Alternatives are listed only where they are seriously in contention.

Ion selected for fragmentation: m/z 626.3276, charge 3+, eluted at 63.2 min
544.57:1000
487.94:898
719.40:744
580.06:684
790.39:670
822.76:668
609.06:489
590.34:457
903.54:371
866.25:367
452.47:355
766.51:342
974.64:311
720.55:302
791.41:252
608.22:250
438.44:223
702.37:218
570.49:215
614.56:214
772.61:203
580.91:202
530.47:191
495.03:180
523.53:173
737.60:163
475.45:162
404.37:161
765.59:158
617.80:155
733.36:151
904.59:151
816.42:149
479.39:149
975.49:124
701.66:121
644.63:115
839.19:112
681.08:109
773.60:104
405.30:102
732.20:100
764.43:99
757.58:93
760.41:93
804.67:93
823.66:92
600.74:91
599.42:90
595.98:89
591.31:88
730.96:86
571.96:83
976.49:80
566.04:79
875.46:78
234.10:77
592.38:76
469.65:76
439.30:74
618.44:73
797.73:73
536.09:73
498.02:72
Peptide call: M(ox)NKTELVAAIAEDAGLSK
Est. probability: 99%
Modifications: oxidation on M1 | Precursor mass error: -0.1 ppm | From protein: DNA-binding protein HU-beta (SAMN02745229_02834, A0A1M5ZYJ4) | Taxon: Butyrivibrio fibrisolvens | Order not shown by the fragments: M1-L6, A8-I10, G15-L16
Labelled peaks: 404.37 (y4), 475.45 (y5), 590.34 (y6), 719.40 (y7), 790.39 (y8), 523.53 (y11++), 733.36 (b6), 544.57 (b10++), 580.06 (b11++), 644.63 (b12++), 737.60 (b14++), 822.76 (b16++), 866.25 (b17++), 875.46 (a8), 452.47 (y9++ or b8++), 487.94 (y10++ or b9++), 903.54 (y9 or b8), 974.64 (y10 or b9), 591.31 (y6 isotope), 720.55 (y7 isotope), 791.41 (y8 isotope)

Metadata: Peptides were generated by digestion with trypsin. MS2 fragmentation method: CID. The fragment scans are low resolution (about ±0.5 m/z).